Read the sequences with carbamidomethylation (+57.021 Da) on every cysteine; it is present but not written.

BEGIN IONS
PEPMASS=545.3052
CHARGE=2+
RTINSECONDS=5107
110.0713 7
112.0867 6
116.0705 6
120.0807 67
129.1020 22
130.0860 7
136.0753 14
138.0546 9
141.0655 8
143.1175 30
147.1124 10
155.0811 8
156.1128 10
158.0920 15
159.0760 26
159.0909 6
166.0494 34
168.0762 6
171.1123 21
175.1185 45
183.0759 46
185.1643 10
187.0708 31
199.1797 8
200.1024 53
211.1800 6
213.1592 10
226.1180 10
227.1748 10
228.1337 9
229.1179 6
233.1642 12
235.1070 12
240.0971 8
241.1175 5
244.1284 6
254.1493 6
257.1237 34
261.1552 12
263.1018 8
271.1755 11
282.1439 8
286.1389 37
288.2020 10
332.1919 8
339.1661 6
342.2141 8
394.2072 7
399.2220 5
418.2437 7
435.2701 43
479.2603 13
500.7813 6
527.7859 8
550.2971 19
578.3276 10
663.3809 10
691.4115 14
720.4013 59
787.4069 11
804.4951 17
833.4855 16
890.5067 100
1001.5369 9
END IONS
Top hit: AQGLGLDFLR
Confidence: 99%
Could also be: none
Modified residues: none
Molecular formula: C49H80N14O14
Calculated monoisotopic mass: 1088.5978 Da
Mass error: -1.8 ppm
Matched intensity: 60%
Source protein: UV excision repair protein RAD23 (bma-rad-23, A0A0K0JSB7)
Organism: Brugia malayi
Observed mass: 1088.596 Da
Fragment ions: [(175.1185, "y1"), (288.2020, "y2"), (435.2701, "y3"), (550.2971, "y4"), (663.3809, "y5"), (332.1919, "y5(2+)"), (720.4013, "y6"), (833.4855, "y7"), (890.5067, "y8"), (200.1024, "b2"), (257.1237, "b3"), (158.0920, "y1-17"), (271.1755, "y2-17"), (418.2437, "y3-17"), (1001.5369, "y9-17"), (500.7813, "y9-18(2+)"), (183.0759, "b2-17"), (240.0971, "b3-17"), (143.1175, "int(GL-28)"), (171.1123, "int(GL)"), (228.1337, "int(GLG)"), (229.1179, "int(LD)"), (235.1070, "int(DF-28)"), (263.1018, "int(DF)"), (112.0867, "immonium R-17"), (120.0807, "immonium F")]
Probably co-isolated: DAVLLVFANK (2+, m/z 545.32): y1 147.1124, b2 187.0708, y2 261.1552, b3 286.1389, b4 399.2220, y4 479.2603, y5 578.3276, y6 691.4115, y7 804.4951

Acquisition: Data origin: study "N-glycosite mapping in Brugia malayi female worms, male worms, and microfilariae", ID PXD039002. The sample was obtained from Brugia malayi. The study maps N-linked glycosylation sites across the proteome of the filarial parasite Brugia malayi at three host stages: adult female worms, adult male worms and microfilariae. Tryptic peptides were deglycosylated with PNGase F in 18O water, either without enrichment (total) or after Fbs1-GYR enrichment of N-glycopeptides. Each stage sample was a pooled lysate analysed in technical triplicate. The proteins had been digested by trypsin. MS/MS on Q Exactive, fragmentation by HCD.